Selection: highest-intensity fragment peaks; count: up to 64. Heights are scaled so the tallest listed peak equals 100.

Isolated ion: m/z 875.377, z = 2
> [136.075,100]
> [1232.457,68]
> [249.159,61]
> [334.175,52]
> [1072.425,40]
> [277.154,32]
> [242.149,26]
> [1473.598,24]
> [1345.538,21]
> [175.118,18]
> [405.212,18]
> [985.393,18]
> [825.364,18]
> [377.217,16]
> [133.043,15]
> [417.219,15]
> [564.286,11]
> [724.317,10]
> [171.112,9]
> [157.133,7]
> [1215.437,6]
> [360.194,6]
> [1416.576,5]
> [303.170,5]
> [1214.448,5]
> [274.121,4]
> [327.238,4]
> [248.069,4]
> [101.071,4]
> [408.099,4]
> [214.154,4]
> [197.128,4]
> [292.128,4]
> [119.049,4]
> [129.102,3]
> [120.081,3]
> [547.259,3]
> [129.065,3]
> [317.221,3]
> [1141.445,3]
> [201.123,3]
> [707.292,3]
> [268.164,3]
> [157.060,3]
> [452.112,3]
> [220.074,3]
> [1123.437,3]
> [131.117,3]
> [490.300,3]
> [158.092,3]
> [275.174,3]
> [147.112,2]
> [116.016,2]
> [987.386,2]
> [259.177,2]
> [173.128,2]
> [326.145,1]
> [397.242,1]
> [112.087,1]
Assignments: 175.118 y1, 360.194 y3, 417.219 y4, 564.286 y5, 724.317 y6, 825.364 y7, 985.393 y8, 1072.425 y9, 1232.457 y10, 1345.538 y11, 1416.576 y12, 1473.598 y13, 277.154 b2, 334.175 b3, 405.212 b4, 158.092 y1-NH3, 547.259 y5-NH3, 707.292 y6-NH3, 1214.448 y10-H2O, 1215.437 y10-NH3, 249.159 a2, 377.217 a4, 129.065 int GA, 171.112 int LG, 220.074 int C[Carbamidomethyl]S-CO, 242.149 int LGA, 248.069 int C[Carbamidomethyl]S, 274.121 int IC[Carbamidomethyl], 408.099 int C[Carbamidomethyl]SC[Carbamidomethyl], 101.071 imm(Q), 112.087 imm(R-NH3), 120.081 imm(F), 133.043 imm(C(cam)), 136.075 imm(Y)
Sequence: YLGAIC[Carbamidomethyl]SC[Carbamidomethyl]TC[Carbamidomethyl]FGGQR 99%
Bond coverage: 12 of 14
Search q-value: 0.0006
Specificity: one end was not made by the enzyme
Residues the ladder does not order: Y1-L2, G13-Q14

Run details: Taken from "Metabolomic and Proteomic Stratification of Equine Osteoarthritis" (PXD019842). Species sampled: Equus caballus. Synovial fluid treated with hyaluronidase and filtered; native or ProteoMiner-depleted; trypsin (plus Lys-C for depleted) digestion; nanoLC Q Exactive, 60, 90 or 120 min gradients. Sample details: material: synovial fluid; extract: ProteoMiner depleted. The digestion used trypsin. Measurements were performed with Q Exactive as the instrument.